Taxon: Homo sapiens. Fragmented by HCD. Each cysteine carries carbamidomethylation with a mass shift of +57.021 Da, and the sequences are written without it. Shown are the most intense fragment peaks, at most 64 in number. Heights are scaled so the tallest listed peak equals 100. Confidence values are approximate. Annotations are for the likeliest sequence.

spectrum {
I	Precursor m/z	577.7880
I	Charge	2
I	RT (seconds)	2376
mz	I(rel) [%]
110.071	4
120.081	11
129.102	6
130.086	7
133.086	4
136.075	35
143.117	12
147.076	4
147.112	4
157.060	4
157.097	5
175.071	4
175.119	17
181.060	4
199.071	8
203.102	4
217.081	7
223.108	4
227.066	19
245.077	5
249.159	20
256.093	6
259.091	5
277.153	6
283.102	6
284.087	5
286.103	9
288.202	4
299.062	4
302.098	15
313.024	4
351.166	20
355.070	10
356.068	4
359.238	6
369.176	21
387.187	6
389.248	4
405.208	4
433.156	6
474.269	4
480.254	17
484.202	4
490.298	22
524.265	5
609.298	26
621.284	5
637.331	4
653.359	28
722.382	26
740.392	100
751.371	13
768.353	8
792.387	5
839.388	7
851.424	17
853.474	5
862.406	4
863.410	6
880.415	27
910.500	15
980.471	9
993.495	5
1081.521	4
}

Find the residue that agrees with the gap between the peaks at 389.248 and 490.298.
The gap comes to 101.050. The residue that fits is threonine (T), residue mass 101.048.

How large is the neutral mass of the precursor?
1153.561 Da. Working: subtract the proton mass 1.00728 from the m/z, then multiply by 2.

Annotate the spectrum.
175.119 is y1, 288.202 is y2, 389.248 is y3, 490.298 is y4, 653.359 is y5, 740.392 is y6, 853.474 is y7, 910.500 is y8, 245.077 is b2, 302.098 is b3, 722.382 is y6-H2O, 227.066 is b2-H2O, 284.087 is b3-H2O, 484.202 is b5-H2O, 217.081 is a2, 203.102 is internal TT, 136.075 is imm Y

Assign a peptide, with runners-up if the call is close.
#1 EDGISYTTLR | 0.99

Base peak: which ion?
The identity of the m/z 740.392 peak is y6: the last 6 residues (SYTTLR), charge 1+.

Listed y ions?
y1, y2, y3, y4, y5, y6, y7 and y8.

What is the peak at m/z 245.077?
m/z 245.077 is identified as b2, representing the first 2 residues (ED), charge 1+.

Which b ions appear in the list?
b2 and b3.